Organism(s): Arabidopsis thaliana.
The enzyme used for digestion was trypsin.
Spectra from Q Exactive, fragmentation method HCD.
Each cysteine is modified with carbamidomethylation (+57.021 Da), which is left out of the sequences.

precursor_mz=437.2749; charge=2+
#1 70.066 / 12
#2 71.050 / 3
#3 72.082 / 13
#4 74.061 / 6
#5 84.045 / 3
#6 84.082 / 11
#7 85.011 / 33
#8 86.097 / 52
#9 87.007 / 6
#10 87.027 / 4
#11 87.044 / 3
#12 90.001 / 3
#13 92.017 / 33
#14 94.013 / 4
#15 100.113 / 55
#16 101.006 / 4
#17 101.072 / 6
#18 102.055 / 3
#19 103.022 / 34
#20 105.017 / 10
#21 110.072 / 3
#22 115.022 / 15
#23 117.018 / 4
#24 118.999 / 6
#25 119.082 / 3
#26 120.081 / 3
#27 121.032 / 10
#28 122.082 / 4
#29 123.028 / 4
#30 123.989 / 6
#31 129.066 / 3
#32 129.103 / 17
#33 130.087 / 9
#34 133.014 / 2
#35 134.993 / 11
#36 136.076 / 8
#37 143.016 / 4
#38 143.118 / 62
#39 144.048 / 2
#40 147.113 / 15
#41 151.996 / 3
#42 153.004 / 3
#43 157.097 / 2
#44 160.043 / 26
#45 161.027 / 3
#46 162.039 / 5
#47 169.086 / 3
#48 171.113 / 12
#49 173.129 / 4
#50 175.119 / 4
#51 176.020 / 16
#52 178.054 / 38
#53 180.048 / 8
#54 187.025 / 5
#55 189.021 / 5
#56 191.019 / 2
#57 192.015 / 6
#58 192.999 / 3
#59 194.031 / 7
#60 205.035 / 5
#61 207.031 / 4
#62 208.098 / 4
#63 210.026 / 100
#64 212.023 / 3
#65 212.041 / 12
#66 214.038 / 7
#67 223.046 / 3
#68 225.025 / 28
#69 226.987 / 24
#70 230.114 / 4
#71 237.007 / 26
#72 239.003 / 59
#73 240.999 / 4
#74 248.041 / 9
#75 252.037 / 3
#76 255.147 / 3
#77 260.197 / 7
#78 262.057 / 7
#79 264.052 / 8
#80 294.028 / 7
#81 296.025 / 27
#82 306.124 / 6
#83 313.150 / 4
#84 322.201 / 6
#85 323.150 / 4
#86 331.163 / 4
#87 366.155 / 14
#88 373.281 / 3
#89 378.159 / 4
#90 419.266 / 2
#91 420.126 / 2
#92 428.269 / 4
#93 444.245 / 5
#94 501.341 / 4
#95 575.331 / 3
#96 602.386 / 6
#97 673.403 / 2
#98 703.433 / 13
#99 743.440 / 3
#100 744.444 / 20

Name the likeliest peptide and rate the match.
GLTTQLLK, high

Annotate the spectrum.
74.061: imm(T), 84.045: imm(Q-NH3), 84.082: imm(K-NH3), 86.097: imm(L/I), 101.072: imm(Q), 129.103: y1-H2O, 130.087: y1-NH3, 143.118: a2, 147.113: y1, 171.113: b2, 260.197: y2, 373.281: y3, 428.269: precursor-H2O²⁺, 501.341: y4, 602.386: y5, 703.433: y6

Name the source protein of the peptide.
Large ribosomal subunit protein bL17c (RPL17, Q9M385), residues 118 to 125 (shared; other genes: 1).

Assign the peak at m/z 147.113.
At m/z 147.113 the ion is y1, which denotes the last residue (K), charge 1+.